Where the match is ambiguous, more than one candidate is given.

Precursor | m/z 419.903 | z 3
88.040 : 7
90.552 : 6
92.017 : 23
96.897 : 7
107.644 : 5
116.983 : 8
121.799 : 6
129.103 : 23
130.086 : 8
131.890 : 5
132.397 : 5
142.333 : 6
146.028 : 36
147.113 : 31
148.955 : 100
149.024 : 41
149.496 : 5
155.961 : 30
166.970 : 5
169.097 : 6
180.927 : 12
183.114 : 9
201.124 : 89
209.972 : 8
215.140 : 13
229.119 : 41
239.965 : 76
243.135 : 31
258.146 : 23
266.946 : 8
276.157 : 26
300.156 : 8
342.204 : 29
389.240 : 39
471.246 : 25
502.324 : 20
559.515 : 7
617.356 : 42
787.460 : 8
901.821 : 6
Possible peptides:
* DLLEVADILEK - 99%
Monoisotopic mass: 1256.6864 Da | Bond coverage: 8 of 10 | Source protein: GrpE protein homolog 1, mitochondrial (Grpel1, Q99LP6) | Position in protein: 110-120 | Precursor neutral mass: 1256.687 Da
Marked peaks:
147.113 y1+
276.157 y2+
389.240 y3+
502.324 y4+
617.356 y5+
787.460 y7+
229.119 b2+
342.204 b3+
471.246 b4+
129.103 y1-H2O+
130.086 y1-NH3+
258.146 y2-H2O+
88.040 a1+
201.124 a2+
215.140 internal LE-CO
243.135 internal LE
300.156 internal EVA

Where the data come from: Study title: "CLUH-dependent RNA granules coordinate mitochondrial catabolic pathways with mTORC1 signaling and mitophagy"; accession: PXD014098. Source species: Mus musculus. Experimental condition: material: primary hepatocytes; genotype: liver-specific Cluh knockout. Proteolysis was carried out with trypsin. Recorded with HCD fragmentation (instrument: Q Exactive).